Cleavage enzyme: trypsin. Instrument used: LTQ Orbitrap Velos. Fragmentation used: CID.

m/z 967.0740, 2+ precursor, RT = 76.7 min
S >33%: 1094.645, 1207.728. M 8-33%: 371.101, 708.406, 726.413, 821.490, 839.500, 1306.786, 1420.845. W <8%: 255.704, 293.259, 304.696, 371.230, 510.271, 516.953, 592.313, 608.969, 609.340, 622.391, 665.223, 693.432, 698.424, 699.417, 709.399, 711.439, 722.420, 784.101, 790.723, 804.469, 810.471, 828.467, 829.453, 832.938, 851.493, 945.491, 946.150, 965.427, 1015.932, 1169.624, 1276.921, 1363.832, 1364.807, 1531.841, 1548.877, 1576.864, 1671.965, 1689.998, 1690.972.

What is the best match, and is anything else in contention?
VTIAQGGVLPN[+0.9840]IQ[+0.9840]AVLLPK [85%]

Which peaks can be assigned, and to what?
1094.645 [y10]; 1207.728 [y11]; 1420.845 [y14]; 821.490 [b9-18]; 839.500 [b9]; 708.406 [b8-18]; 726.413 [b8]; 1306.786 [y12]; 1689.998 [b17]; 1363.832 [y13]; 810.471 [y16^2]; 709.399 [b8-17]; 609.340 [b7-18]; 1671.965 [b17-18]; 1548.877 [y15]; 1576.864 [b16]

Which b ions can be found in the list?
b8, b9, b16 and b17.

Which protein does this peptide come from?
Histone H2A type 1-A (H2AC1, Q96QV6), residues 101 to 119; it is shared, with other genes numbering 12.